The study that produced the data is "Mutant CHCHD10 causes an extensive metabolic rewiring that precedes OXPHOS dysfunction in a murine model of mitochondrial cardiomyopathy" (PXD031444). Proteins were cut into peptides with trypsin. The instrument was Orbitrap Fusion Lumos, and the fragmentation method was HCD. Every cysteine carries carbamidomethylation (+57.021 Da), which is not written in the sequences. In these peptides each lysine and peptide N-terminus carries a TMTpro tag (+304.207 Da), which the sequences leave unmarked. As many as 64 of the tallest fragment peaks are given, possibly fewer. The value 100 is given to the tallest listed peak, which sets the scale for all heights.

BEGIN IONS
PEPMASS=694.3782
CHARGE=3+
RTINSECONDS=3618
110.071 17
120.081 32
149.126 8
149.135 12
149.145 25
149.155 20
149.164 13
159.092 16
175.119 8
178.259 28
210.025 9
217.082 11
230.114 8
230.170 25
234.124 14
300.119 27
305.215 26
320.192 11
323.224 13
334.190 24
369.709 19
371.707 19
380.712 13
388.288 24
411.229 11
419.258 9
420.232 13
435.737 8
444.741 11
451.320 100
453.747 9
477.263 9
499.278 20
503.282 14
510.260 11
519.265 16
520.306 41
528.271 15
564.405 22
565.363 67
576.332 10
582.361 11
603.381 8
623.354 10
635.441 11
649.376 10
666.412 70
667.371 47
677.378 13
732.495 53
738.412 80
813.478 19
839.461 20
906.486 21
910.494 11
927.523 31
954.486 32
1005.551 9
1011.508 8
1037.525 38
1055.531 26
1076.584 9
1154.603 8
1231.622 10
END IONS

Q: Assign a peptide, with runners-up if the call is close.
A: NTFATDTVNFTNK
Confidence: 99%
Could also be: n/a

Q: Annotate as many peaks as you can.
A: y(1) +K at 451.320; y(2) +N at 565.363; y(3) +T at 666.412; y(4) +F at 813.478; y(5) +N at 927.523; b(1) +N at 419.258; b(2) +T at 520.306; b(3) +F at 667.371; b(4) +A at 738.412; b(5) +T at 839.461; b(6) +D at 954.486; b(7) +T at 1055.531; b(8) +V at 1154.603; y(5)-NH3 at 910.494; b(2)-NH3 at 503.282; b(7)-H2O at 1037.525; internal-TD at 217.082; Imm-F at 120.081; tag ion at 305.215

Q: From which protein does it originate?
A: Protein phosphatase 1 regulatory subunit 3A (Ppp1r3a, Q99MR9), residues 337 to 349.

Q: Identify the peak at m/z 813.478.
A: m/z 813.478 = y(4); the last 4 residues (FTNK), charge 1+.

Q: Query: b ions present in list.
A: b1, b2, b3, b4, b5, b6, b7 and b8.